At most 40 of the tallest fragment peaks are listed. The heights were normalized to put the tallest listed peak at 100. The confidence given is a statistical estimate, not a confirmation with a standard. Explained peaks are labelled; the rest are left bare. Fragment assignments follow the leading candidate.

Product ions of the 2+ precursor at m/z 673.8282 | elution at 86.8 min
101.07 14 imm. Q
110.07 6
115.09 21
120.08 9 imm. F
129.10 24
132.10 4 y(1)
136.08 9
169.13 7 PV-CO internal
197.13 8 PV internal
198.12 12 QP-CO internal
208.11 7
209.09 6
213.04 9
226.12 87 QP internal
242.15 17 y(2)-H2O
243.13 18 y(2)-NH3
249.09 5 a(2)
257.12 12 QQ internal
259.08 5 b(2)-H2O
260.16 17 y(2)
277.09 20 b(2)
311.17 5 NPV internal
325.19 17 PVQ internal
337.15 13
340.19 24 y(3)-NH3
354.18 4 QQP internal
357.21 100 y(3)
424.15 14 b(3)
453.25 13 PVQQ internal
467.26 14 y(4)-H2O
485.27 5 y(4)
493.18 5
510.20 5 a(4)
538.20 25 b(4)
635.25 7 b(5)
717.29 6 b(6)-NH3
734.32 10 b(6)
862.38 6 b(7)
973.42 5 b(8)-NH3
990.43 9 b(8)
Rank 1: M(+15.99)EFNPVQQPQL
Estimated confidence: 0.99
Chemical formula: C59H91N15O19S
Calculated mass: 1345.6336 Da
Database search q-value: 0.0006
Source protein: WW domain-binding protein 11 (WBP11, Q9Y2W2)
Observed mass: 1345.642 Da
Order not shown by the fragments: M1-E2

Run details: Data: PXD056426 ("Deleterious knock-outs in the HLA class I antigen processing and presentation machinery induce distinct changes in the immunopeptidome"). Derived from Homo sapiens. These are peptides measured without any protease digest. Run on Q Exactive HF, fragmented with HCD.